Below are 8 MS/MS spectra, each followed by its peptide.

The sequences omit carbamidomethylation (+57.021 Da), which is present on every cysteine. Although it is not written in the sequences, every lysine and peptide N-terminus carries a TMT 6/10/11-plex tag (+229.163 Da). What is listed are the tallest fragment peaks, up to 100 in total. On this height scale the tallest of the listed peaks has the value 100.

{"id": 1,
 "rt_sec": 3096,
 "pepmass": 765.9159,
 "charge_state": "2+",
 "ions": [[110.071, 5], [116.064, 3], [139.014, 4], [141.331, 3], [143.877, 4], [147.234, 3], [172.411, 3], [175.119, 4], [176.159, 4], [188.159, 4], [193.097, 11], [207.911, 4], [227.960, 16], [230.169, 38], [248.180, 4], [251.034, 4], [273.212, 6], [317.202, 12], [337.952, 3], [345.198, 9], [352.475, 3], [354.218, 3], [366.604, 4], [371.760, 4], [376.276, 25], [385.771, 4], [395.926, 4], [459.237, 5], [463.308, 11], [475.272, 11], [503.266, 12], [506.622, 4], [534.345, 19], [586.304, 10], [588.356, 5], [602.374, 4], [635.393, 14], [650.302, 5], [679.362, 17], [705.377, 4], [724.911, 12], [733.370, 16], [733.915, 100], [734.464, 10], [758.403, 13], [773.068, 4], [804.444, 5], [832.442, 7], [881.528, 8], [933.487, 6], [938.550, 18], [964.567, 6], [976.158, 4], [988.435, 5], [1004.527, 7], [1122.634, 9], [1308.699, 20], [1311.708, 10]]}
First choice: DGTM[Oxidation]FVTASK
Conf.: very high
Matched peaks: 376.276 (y1 +K) | 463.308 (y2 +S) | 534.345 (y3 +A) | 635.393 (y4 +T) | 734.464 (y5 +V) | 881.528 (y6 +F) | 345.198 (b1 +D) | 503.266 (b3 +GT) | 650.302 (b4 +M[Oxidation]) | 964.567 (y7-64) | 1122.634 (y9-64) | 586.304 (b4-64) | 733.370 (b5-64) | 832.442 (b6-64) | 933.487 (b7-64) | 1004.527 (b8-64) | 317.202 (a1) | 475.272 (a3) | 733.915 (prec-64^2) | 230.169 (cleaved tag)

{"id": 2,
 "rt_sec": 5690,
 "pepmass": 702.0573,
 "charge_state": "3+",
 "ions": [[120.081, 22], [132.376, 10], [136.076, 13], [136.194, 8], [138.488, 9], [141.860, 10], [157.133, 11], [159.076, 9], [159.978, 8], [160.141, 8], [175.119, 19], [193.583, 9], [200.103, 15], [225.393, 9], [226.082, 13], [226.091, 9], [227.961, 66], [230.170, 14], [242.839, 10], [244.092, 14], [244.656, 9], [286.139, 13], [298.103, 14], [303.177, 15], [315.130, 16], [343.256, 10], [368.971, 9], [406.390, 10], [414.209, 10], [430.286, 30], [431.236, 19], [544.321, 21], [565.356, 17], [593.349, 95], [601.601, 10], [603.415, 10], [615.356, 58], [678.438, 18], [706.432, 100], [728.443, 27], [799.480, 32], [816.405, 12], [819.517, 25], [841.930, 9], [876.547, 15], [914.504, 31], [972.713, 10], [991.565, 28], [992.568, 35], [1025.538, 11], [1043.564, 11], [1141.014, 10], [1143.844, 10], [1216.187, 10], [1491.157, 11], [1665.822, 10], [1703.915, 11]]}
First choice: LSYLLGDAQDALAIQQR
Conf.: very high
Matched peaks: 175.119 (y1 +R) | 303.177 (y2 +Q) | 431.236 (y3 +Q) | 544.321 (y4 +I) | 615.356 (y5 +A) | 728.443 (y6 +L) | 799.480 (y7 +A) | 914.504 (y8 +D) | 343.256 (b1 +L) | 430.286 (b2 +S) | 593.349 (b3 +Y) | 706.432 (b4 +L) | 819.517 (b5 +L) | 991.565 (b7 +GD) | 414.209 (y3-17) | 1025.538 (y9-17) | 565.356 (a3) | 678.438 (a4) | 200.103 (internal AQ) | 244.092 (internal QD) | 286.139 (internal LGD) | 315.130 (internal DAQ) | 136.076 (Imm-Y) | 230.170 (cleaved tag) | 992.568 (b7 13C)

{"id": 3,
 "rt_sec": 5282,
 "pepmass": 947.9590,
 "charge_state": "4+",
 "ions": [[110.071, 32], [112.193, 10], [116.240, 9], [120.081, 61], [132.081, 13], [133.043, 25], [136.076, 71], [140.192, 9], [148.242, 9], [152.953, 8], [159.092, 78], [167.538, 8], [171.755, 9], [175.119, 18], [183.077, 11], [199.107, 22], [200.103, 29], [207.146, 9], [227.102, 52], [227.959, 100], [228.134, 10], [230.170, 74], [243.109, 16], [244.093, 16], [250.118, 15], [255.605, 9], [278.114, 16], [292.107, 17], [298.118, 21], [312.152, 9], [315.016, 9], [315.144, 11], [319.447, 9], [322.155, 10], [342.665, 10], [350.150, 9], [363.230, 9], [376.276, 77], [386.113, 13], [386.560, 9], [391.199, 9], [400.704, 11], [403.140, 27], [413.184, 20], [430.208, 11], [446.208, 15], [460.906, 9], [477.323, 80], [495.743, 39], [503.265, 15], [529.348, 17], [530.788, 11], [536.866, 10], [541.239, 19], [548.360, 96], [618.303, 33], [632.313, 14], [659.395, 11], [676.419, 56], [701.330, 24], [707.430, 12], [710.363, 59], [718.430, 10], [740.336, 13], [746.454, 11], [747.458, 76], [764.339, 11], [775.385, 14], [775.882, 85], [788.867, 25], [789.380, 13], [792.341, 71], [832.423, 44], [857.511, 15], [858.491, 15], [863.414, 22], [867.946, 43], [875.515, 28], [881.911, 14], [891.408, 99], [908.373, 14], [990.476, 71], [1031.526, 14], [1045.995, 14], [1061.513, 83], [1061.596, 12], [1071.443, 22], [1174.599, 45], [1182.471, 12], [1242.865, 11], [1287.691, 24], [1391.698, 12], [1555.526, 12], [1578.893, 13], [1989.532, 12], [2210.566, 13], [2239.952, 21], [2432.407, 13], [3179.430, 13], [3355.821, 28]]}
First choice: SADECVVALCNQWYLNYGEPEWQAQATK
Conf.: very high
Matched peaks: 376.276 (y1 +K) | 477.323 (y2 +T) | 548.360 (y3 +A) | 676.419 (y4 +Q) | 747.458 (y5 +A) | 875.515 (y6 +Q) | 1061.596 (y7 +W) | 1287.691 (y9 +PE) | 503.265 (b3 +SAD) | 632.313 (b4 +E) | 792.341 (b5 +C) | 891.408 (b6 +V) | 990.476 (b7 +V) | 1061.513 (b8 +A) | 1174.599 (b9 +L) | 659.395 (y4-17) | 857.511 (y6-18) | 858.491 (y6-17) | 764.339 (a5) | 863.414 (a6) | 391.199 (internal YLN) | 403.140 (internal CNQ) | 413.184 (internal PEW) | 430.208 (internal CVVA) | 541.239 (internal PEWQ) | 740.336 (internal PEWQAQ) | 133.043 (Imm-C(cam)) | 136.076 (Imm-Y) | 159.092 (Imm-W) | 230.170 (cleaved tag)

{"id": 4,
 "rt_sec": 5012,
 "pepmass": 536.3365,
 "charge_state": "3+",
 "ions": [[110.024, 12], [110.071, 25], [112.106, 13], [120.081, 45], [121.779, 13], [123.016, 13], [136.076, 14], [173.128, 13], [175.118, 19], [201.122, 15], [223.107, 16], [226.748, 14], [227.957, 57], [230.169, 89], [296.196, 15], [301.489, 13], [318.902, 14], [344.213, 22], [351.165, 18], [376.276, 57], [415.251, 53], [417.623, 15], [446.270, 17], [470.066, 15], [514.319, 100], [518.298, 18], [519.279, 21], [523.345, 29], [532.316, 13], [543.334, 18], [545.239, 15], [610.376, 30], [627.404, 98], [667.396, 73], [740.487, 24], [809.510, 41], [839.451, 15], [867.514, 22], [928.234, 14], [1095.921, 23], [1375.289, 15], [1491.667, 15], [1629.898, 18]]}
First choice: NAVLLSIGSFK
Conf.: very high
Matched peaks: 376.276 (y1 +K) | 523.345 (y2 +F) | 610.376 (y3 +S) | 667.396 (y4 +G) | 867.514 (y6 +SI) | 344.213 (b1 +N) | 415.251 (b2 +A) | 514.319 (b3 +V) | 627.404 (b4 +L) | 740.487 (b5 +L) | 809.510 (b6-18) | 173.128 (internal LS-28) | 201.122 (internal LS) | 120.081 (Imm-F) | 230.169 (cleaved tag)

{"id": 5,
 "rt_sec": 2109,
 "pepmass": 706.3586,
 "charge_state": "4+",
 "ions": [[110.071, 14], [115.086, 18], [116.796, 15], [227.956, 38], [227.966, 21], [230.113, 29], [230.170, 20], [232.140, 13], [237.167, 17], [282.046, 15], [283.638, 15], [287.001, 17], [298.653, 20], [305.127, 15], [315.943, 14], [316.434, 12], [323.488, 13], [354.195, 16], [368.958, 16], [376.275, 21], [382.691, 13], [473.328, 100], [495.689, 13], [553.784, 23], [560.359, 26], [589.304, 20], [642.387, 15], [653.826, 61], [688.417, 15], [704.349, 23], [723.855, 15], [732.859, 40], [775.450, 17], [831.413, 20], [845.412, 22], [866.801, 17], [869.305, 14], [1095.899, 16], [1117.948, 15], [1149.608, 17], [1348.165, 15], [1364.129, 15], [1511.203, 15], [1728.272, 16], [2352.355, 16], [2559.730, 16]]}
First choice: RSESTSTQAETGPQTQESQSPK
Conf.: very high
Matched peaks: 376.275 (y1 +K) | 473.328 (y2 +P) | 237.167 (y2^2) | 560.359 (y3 +S) | 688.417 (y4 +Q) | 775.450 (y5 +S) | 553.784 (b8^2) | 589.304 (b9^2 +A) | 653.826 (b10^2 +E) | 704.349 (b11^2 +T) | 732.859 (b12^2 +G) | 845.412 (b14^2 +PQ) | 723.855 (b12-18^2) | 230.113 (internal TQ) | 230.170 (cleaved tag)

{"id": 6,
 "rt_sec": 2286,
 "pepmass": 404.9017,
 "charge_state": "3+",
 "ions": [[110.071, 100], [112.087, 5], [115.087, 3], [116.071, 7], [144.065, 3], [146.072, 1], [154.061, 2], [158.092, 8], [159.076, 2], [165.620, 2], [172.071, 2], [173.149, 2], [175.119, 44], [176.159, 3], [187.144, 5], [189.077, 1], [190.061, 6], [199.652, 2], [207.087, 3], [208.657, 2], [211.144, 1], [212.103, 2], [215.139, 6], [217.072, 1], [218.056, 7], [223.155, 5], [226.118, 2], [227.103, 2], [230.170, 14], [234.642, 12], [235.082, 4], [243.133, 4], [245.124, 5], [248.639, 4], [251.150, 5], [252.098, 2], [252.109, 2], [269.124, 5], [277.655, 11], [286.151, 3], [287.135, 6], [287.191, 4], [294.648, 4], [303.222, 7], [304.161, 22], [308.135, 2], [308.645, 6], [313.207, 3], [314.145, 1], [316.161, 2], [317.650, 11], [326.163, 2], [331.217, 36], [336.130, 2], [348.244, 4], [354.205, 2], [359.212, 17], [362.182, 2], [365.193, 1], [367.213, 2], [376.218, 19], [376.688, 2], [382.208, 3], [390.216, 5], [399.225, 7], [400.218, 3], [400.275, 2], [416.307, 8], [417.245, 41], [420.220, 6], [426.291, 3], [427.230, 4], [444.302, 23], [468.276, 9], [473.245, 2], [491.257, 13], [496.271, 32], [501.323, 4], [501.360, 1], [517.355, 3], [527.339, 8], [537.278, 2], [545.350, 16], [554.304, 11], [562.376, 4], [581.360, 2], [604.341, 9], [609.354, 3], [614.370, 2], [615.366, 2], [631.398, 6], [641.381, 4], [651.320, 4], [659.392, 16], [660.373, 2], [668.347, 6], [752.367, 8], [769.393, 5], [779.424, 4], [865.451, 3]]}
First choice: TITNHLER
Conf.: very high
Matched peaks: 175.119 (y1 +R) | 304.161 (y2 +E) | 417.245 (y3 +L) | 554.304 (y4 +H) | 277.655 (y4^2) | 668.347 (y5 +N) | 769.393 (y6 +T) | 331.217 (b1 +T) | 444.302 (b2 +I) | 545.350 (b3 +T) | 659.392 (b4 +N) | 158.092 (y1-17) | 286.151 (y2-18) | 287.135 (y2-17) | 400.218 (y3-17) | 537.278 (y4-17) | 651.320 (y5-17) | 326.163 (y5-17^2) | 752.367 (y6-17) | 376.688 (y6-17^2) | 865.451 (y7-17) | 426.291 (b2-18) | 527.339 (b3-18) | 641.381 (b4-18) | 779.424 (b5-17) | 390.216 (b5-17^2) | 303.222 (a1) | 416.307 (a2) | 517.355 (a3) | 631.398 (a4) | 399.225 (prec-17^3) | 187.144 (internal IT-28) | 215.139 (internal IT) | 223.155 (internal HL-28) | 243.133 (internal LE) | 251.150 (internal HL) | 252.109 (internal NH) | 365.193 (internal NHL) | 110.071 (Imm-H) | 112.087 (Imm-R-17) | 230.170 (cleaved tag)

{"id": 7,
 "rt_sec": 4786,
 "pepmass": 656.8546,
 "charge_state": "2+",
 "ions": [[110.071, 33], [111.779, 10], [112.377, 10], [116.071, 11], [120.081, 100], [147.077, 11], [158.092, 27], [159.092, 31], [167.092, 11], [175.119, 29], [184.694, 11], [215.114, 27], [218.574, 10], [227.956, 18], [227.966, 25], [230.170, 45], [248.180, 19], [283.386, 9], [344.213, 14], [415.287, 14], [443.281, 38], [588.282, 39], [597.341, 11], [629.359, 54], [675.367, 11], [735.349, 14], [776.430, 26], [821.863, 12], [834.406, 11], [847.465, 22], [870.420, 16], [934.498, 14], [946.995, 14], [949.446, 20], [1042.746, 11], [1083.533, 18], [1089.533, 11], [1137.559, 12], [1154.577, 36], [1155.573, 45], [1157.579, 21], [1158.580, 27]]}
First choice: GGVWFASFGR
Conf.: very high
Matched peaks: 175.119 (y1 +R) | 870.420 (y7) | 344.213 (b2 +GG) | 443.281 (b3 +V) | 629.359 (b4 +W) | 776.430 (b5 +F) | 847.465 (b6 +A) | 934.498 (b7 +S) | 158.092 (y1-17) | 215.114 (y2-17) | 415.287 (a3) | 120.081 (Imm-F) | 159.092 (Imm-W) | 230.170 (cleaved tag)

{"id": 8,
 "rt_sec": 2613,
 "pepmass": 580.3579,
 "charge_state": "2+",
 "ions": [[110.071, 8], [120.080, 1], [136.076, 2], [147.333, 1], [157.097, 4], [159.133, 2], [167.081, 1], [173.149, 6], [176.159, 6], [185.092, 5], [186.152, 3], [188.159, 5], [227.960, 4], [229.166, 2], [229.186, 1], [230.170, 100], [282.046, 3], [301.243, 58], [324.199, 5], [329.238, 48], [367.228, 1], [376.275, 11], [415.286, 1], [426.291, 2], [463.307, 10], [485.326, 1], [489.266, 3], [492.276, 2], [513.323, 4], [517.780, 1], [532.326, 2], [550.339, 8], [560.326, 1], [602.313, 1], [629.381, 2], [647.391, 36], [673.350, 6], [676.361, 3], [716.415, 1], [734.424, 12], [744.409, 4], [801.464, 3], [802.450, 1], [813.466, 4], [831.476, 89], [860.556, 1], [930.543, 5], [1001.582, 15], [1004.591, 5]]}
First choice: VPSPSSK
Conf.: very high
Matched peaks: 376.275 (y1 +K) | 463.307 (y2 +S) | 550.339 (y3 +S) | 647.391 (y4 +P) | 324.199 (y4^2) | 734.424 (y5 +S) | 831.476 (y6 +P) | 329.238 (b1 +V) | 426.291 (b2 +P) | 513.323 (b3 +S) | 532.326 (y3-18) | 629.381 (y4-18) | 716.415 (y5-18) | 813.466 (y6-18) | 301.243 (a1) | 485.326 (a3) | 157.097 (internal PS-28) | 167.081 (internal PS-18) | 185.092 (internal PS) | 230.170 (cleaved tag)

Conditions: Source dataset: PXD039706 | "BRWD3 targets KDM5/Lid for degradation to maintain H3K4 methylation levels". The biological source of the sample is Drosophila melanogaster. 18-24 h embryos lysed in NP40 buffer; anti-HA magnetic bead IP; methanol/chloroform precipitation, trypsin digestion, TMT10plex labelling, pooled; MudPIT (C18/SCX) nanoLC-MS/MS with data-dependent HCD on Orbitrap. Experimental condition: material: embryos; time: 18-24 h after egg laying; extract: anti-HA immunoprecipitation; mixed conditions: BRWD3-HA IP and Oregon-R control IP, 3 replicates each. Digest: trypsin. Recorded with HCD fragmentation (instrument: Orbitrap Fusion).